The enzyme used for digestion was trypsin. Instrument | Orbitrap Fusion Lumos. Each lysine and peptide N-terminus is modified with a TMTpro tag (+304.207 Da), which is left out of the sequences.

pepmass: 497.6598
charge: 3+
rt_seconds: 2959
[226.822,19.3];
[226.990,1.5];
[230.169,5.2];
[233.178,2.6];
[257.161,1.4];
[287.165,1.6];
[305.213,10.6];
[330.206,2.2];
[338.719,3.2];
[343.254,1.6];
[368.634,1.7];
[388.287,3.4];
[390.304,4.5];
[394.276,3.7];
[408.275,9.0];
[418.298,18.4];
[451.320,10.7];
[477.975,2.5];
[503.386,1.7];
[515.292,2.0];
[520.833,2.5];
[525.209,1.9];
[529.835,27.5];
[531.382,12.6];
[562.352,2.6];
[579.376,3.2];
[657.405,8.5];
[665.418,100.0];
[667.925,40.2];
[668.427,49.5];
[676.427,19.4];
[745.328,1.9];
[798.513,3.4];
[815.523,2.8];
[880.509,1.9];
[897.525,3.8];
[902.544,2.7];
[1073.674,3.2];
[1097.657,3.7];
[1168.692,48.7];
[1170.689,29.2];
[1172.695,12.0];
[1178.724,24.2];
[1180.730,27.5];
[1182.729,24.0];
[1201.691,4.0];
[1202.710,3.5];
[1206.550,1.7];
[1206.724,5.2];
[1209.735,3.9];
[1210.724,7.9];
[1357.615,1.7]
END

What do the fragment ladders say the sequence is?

Charge 3+ and m/z 497.6598 put the neutral mass of the precursor at 1489.958 Da.

y ladder from the C-terminus, baseline water + proton = 19.018:
y1 451.320: +432.302 = K(+304.21)
y2 579.376: +128.056 = Q
y3 676.427: +97.051 = P
y 1073.674: +397.247 = an open gap
How far from the last y ion to MH+? 417.29 = L/I with the terminal +304.21

b ladder (N-terminus first), start = proton (1.007):
b1 418.298: +417.291 = L/I with the terminal +304.21
b2 531.382: +113.084 = L/I

From b 531.382, y 676.427 and the neutral mass: 284.16 = a mass that would fit Q + R

That gives LL{284.16}PQK; these steps do not settle the rest. Mass does not tell L from I, so L stands for either.

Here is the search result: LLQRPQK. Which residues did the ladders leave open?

284.16: QR, 284.160 by calculation
Calculated mass 1489.959 Da; observed 1489.958 Da.

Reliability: confident, 98%
Peak assignments:
y1: 451.32
y2: 579.38
y3: 676.43
y3^2+: 338.72
y6: 1073.67
b1: 418.30
b2: 531.38
b4^2+: 408.28
b6^2+: 520.83
y2-NH3: 562.35
y3-NH3^2+: 330.21
b4-NH3: 798.51
a1: 390.30
a2: 503.39
cleaved tag: 305.21